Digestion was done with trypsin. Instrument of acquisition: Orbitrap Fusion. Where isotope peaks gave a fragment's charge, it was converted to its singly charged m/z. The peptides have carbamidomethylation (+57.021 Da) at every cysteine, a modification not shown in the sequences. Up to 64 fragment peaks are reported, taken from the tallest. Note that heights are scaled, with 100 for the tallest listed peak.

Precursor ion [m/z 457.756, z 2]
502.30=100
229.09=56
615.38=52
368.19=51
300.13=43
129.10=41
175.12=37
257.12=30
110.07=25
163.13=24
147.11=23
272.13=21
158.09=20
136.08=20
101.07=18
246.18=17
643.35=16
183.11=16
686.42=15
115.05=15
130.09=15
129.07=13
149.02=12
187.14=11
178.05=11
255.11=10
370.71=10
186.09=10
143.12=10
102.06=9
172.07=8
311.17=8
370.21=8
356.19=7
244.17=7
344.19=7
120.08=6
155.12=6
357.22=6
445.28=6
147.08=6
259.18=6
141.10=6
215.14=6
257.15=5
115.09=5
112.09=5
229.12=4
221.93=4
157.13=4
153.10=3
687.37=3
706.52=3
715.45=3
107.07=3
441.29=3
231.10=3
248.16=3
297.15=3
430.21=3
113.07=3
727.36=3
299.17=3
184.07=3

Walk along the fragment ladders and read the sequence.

Converting the precursor at m/z 457.756 (2+) to neutral mass gives 913.497 Da.

y ions in order from the C-terminus, measured from water plus a proton (19.018):
y1 147.11: +128.09 = K
y2 246.18: +99.07 = V
y4 445.28: +199.10 = tentatively A + Q, order unknown
y5 502.30: +57.02 = G
y6 615.38: +113.08 = L/I
y7 686.42: +71.04 = A
The gap from the last y ion to the whole peptide (MH+) is 228.08, which corresponds to tentatively M + P, or N + N, order unknown

The b series is read from the N-terminus and starts from a proton (1.007):
b? 115.05: +114.04 = possibly N, or G + G
b? 229.09: +114.04 = N
b? 300.13: +71.04 = A

Putting the steps together: <114.04>NALG<199.10>VK. This is not a full sequence. Each L may be isoleucine.

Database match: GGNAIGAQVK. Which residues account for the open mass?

GG weighs 114.043, for the gap of 114.04.
AQ weighs 199.096, for the gap of 199.10.
Whole peptide: calculated 913.498 Da, measured 913.497.

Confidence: confident, 99%
Ion assignments: 147.11 y1, 246.18 y2, 445.28 y4, 502.30 y5, 615.38 y6, 686.42 y7, 115.05 b2, 229.09 b3, 300.13 b4, 129.10 y1-H2O, 130.09 y1-NH3, 357.22 y3-NH3, 272.13 a4, 257.12 internal GAQ, 299.17 internal NAI, 356.19 internal GNAI, 370.21 internal IGAQ, 101.07 imm(Q)